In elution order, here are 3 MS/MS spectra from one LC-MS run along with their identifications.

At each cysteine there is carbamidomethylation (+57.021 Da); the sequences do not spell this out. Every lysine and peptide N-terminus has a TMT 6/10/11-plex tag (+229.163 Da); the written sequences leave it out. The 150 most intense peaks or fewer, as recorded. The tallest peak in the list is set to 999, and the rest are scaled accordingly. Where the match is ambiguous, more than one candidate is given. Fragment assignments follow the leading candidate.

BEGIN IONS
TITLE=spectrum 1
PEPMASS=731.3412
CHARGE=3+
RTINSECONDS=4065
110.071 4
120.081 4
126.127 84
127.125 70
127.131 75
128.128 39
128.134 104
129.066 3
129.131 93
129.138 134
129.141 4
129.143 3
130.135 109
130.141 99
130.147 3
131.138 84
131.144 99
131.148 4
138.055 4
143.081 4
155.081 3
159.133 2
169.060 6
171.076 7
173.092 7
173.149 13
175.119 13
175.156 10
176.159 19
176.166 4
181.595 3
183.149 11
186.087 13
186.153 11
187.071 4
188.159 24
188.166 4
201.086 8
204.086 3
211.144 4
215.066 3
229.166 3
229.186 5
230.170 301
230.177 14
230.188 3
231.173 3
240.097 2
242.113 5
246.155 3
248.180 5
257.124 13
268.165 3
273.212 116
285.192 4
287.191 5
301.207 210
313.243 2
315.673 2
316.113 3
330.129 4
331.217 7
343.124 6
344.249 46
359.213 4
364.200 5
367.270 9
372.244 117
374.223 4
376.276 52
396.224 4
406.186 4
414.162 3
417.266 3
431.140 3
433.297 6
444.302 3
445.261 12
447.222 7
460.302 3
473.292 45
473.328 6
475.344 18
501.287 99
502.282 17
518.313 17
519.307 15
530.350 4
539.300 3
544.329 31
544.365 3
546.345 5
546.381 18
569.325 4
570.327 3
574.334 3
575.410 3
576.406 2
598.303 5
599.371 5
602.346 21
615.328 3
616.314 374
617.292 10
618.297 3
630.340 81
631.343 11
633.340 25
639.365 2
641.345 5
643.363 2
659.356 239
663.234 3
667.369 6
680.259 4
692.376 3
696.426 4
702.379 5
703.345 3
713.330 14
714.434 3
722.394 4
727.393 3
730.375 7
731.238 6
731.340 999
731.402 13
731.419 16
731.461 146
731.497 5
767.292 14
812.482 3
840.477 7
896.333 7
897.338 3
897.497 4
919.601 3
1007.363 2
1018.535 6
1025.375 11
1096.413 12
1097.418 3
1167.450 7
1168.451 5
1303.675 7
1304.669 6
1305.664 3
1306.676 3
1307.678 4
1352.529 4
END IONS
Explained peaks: 126.127 -> tag reporter | 127.125 -> tag reporter | 127.131 -> tag reporter | 128.128 -> tag reporter | 128.134 -> tag reporter | 129.131 -> tag reporter | 129.138 -> tag reporter | 129.141 -> tag reporter | 129.143 -> tag reporter | 130.135 -> tag reporter | 130.141 -> tag reporter | 130.147 -> tag reporter | 131.138 -> tag reporter | 131.144 -> tag reporter | 131.148 -> tag reporter | 175.119 -> y1 | 230.170 -> cleaved tag | 231.173 -> cleaved tag isotope | 246.155 -> y2 | 374.223 -> b2 | 406.186 -> y3 | 417.266 -> a3 | 445.261 -> b3 | 502.282 -> b4 | 602.346 -> a5 | 630.340 -> b5 | 631.343 -> b5 isotope | 663.234 -> y5-17 | 680.259 -> y5 | 727.393 -> b6 | 731.340 -> prec^3+ | 767.292 -> y6 | 812.482 -> a7 | 840.477 -> b7 | 896.333 -> y7 | 897.338 -> y7 isotope | 897.497 -> b8 | 1007.363 -> y8-18 | 1025.375 -> y8 | 1096.413 -> y9 | 1097.418 -> y9 isotope | 1167.450 -> y10 | 1168.451 -> y10 isotope | 1352.529 -> y12
Interpretation: SGAGQPLGQAAEESNCCAR
Certainty: highly likely
Other contenders: -
PTMs: only the fixed ones
Chemical formula: C83[13C]4H143N28[15N]O33S2

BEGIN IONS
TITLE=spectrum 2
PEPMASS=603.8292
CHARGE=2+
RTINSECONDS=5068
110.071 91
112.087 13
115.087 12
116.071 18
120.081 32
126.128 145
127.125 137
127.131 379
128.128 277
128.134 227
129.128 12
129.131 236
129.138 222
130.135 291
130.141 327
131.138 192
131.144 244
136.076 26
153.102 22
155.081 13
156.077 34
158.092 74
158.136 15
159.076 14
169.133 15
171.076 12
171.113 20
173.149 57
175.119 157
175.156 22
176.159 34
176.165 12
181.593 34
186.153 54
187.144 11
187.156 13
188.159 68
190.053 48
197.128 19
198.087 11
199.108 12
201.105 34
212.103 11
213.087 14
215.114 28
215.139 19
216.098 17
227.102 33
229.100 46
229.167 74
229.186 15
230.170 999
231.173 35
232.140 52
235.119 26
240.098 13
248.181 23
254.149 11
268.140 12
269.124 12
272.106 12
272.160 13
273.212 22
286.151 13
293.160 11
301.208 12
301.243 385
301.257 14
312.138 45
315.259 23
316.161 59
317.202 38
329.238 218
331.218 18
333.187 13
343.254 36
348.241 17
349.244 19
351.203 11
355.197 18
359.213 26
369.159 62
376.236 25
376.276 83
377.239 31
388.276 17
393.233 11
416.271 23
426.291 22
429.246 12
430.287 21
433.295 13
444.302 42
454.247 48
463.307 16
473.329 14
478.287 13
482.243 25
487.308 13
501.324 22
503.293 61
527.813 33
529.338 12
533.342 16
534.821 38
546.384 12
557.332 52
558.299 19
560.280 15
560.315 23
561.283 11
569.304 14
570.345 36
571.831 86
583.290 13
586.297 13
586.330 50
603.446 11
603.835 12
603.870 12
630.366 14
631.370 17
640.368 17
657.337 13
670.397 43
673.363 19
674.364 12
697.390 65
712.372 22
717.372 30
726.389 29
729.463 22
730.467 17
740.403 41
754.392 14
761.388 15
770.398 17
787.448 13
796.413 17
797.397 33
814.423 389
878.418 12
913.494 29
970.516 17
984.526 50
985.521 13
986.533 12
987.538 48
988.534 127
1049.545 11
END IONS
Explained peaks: 112.087 -> imm R-17 | 126.128 -> tag reporter | 127.125 -> tag reporter | 127.131 -> tag reporter | 128.128 -> tag reporter | 128.134 -> tag reporter | 129.128 -> tag reporter | 129.131 -> tag reporter | 129.138 -> tag reporter | 130.135 -> tag reporter | 130.141 -> tag reporter | 131.138 -> tag reporter | 131.144 -> tag reporter | 158.092 -> y1-17 | 175.119 -> y1 | 215.114 -> y2-17 | 230.170 -> cleaved tag | 231.173 -> cleaved tag isotope | 232.140 -> y2 | 254.149 -> int(GIT-18) | 272.160 -> int(GIT) | 301.243 -> a1 | 316.161 -> y3-17 | 329.238 -> b1 | 333.187 -> y3 | 426.291 -> b2 | 429.246 -> y4-17 | 503.293 -> y5 | 529.338 -> a3 | 557.332 -> b3 | 571.831 -> prec-64^2+ | 586.330 -> y6-64 | 640.368 -> b4-64 | 697.390 -> b5-64 | 717.372 -> y7-64 | 761.388 -> b5 | 814.423 -> y8-64 | 878.418 -> y8
Interpretation: VPMM[+15.9949]GITGR
Certainty: highly likely
Other contenders: -
PTMs: oxidation on M4
Chemical formula: C48[13C]4H92N13[15N]O14S2

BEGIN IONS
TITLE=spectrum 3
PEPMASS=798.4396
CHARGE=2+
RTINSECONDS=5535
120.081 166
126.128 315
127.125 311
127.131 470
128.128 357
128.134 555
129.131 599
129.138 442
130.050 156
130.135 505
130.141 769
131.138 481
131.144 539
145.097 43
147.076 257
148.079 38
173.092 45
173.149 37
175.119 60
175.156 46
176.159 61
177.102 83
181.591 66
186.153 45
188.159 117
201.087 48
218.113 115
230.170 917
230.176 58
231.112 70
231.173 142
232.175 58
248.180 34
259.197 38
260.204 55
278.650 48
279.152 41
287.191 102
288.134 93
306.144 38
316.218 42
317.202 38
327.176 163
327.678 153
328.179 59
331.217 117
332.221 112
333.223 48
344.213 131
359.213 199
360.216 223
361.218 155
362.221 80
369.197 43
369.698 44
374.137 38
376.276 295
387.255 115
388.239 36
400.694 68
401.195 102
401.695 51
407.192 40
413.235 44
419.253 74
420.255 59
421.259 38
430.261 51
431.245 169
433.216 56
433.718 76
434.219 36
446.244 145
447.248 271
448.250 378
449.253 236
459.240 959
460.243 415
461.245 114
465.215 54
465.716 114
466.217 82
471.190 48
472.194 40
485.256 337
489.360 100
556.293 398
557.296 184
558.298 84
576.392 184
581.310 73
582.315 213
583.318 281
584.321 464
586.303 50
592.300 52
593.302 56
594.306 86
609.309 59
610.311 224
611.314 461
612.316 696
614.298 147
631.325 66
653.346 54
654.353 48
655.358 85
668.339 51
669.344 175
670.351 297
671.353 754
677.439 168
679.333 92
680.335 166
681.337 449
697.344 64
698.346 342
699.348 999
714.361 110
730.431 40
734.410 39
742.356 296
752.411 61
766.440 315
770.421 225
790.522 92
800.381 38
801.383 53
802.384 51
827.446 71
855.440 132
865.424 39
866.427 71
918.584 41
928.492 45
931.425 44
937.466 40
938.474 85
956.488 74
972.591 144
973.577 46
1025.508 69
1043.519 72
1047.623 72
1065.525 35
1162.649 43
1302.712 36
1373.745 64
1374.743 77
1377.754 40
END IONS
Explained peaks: 126.128 -> tag reporter | 127.125 -> tag reporter | 127.131 -> tag reporter | 128.128 -> tag reporter | 128.134 -> tag reporter | 129.131 -> tag reporter | 129.138 -> tag reporter | 130.135 -> tag reporter | 130.141 -> tag reporter | 131.138 -> tag reporter | 131.144 -> tag reporter | 230.170 -> cleaved tag | 231.173 -> cleaved tag isotope | 232.175 -> cleaved tag 2nd isotope | 259.197 -> a1 | 287.191 -> b1 | 376.276 -> y1 | 387.255 -> y5-17^2+ | 485.256 -> b3-64 | 489.360 -> y2 | 576.392 -> y3 | 614.298 -> b4-64 | 677.439 -> y4 | 742.356 -> b5-64 | 766.440 -> prec-64^2+ | 790.522 -> y5 | 855.440 -> b6-64 | 918.584 -> y6 | 956.488 -> b7-64 | 1043.519 -> b8-64 | 1047.623 -> y7 | 1162.649 -> y8
Interpretation: GM[+15.9949]DEQLTSLK
Certainty: highly likely
Other contenders: -
PTMs: oxidation on M2
Chemical formula: C62[13C]8H120N14[15N]2O23S

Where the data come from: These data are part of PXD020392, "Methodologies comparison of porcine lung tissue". The analysed material came from Sus scrofa domesticus. The sample: material: lung tissue; tmt mix: control and hydrogen sulfide inhalation lung samples; fraction: fraction 4. Protein cleavage by trypsin. Instrument = Orbitrap Fusion Lumos; fragmentation = HCD.